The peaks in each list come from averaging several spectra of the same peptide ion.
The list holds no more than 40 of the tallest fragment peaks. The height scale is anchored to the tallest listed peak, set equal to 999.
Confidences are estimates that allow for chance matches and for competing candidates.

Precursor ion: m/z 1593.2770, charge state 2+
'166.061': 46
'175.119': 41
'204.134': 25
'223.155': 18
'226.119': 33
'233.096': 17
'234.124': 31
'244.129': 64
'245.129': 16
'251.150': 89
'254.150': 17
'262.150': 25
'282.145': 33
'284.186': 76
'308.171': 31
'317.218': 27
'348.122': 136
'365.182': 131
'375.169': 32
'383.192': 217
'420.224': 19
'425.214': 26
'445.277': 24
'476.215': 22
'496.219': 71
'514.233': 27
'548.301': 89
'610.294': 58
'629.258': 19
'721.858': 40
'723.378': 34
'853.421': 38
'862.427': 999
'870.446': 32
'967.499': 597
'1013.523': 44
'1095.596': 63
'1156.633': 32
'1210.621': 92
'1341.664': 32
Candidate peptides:
  IHGVNYSISSAC(cam)ATSAHC(cam)IGNAVEQIQLGK: low, 60%
Explained peaks: b2 251.150; y11 1156.633; b3 308.171; y3 317.218; y2 204.134; y4 445.277; a2 223.155

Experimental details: Sample origin: Escherichia coli. How were the ions fragmented? By HCD.